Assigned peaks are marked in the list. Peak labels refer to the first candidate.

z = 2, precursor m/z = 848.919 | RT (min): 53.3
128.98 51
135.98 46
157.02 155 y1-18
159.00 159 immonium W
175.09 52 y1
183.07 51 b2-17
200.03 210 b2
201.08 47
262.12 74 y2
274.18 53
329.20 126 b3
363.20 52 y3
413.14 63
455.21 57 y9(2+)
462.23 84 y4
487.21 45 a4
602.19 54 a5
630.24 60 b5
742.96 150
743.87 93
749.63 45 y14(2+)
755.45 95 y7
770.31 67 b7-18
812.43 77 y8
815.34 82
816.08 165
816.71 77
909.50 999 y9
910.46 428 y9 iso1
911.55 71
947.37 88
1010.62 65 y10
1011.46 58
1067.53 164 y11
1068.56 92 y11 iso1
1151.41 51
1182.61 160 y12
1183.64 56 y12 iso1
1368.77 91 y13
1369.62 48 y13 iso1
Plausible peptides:
1. AQEWDGTPGPPVVTSR | 0.99
Calculated mass: 1695.8216 Da
Backbone bonds with an ion: 12 of 15
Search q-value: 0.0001
Neutral mass: 1695.823 Da

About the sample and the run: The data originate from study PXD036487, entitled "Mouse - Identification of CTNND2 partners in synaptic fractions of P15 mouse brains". The sample comes from Mus musculus. The protease used was trypsin. Run on Orbitrap Fusion, fragmented with HCD. Expect fragment mass errors of up to 0.5 m/z.